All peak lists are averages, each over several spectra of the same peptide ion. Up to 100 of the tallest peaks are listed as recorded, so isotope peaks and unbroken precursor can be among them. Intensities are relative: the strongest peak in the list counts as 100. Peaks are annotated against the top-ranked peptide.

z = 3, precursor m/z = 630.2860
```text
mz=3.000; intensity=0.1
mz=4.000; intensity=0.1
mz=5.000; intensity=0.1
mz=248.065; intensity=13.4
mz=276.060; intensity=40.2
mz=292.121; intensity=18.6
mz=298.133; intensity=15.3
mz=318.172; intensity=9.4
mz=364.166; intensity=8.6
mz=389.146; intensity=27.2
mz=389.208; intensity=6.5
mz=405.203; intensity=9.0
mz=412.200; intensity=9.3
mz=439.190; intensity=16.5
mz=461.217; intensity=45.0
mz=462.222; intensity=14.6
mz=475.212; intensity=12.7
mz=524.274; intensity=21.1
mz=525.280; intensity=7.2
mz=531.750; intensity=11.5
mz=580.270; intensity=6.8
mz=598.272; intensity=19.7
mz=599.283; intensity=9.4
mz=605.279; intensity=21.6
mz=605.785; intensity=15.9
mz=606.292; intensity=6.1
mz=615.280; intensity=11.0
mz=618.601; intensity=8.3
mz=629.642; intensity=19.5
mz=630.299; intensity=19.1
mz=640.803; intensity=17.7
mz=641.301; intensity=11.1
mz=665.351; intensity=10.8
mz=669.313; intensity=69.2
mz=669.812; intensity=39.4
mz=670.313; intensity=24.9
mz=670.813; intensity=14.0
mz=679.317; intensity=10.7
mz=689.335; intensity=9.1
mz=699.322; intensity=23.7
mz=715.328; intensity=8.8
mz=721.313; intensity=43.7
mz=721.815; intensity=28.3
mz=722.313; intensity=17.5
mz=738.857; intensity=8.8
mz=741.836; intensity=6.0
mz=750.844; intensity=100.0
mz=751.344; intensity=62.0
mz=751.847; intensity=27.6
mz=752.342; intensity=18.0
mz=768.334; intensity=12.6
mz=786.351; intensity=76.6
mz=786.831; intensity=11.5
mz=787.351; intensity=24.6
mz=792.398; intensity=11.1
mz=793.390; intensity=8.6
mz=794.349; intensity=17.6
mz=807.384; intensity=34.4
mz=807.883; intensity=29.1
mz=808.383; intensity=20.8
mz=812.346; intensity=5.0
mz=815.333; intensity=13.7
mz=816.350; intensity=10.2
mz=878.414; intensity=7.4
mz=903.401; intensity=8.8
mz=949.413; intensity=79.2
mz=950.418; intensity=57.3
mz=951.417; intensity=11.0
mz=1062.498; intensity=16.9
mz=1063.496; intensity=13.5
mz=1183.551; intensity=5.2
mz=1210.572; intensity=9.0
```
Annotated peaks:
364.166 y3
461.217 y4
598.272 y5
699.322 y6
786.351 y7
949.413 y8
475.212 y8++
1062.498 y9
531.750 y9++
605.279 y10++
640.803 y11++
669.313 y12++
750.844 y13++
807.384 y14++
276.060 b2
389.146 b3
768.334 y7-H2O
741.836 y13-H2O++
248.065 a2
292.121 YGA internal
389.208 GAFI internal
405.203 LYGA internal
439.190 YGAF internal
462.222 y4 isotope
599.283 y5 isotope
605.785 y10++ isotope
606.292 y10++ 2nd isotope
641.301 y11++ isotope
669.812 y12++ isotope
670.313 y12++ 2nd isotope
670.813 y12++ 3rd isotope
751.344 y13++ isotope
751.847 y13++ 2nd isotope
752.342 y13++ 3rd isotope
787.351 y7 isotope
807.883 y14++ isotope
808.383 y14++ 2nd isotope
950.418 y8 isotope
951.417 y8 2nd isotope
1063.496 y9 isotope
Ranked matches:
* DC[Carbamidomethyl]LYGAFIYSTHPHAH (secure, 99%)
Chemical formula: C86H117N23O24S
Cleavages seen: 12 of 15
Stretches of unproven order: D1-C2, H14-H16

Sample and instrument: Sampled organism(s): Zea mays. Peptide fragmentation: CID.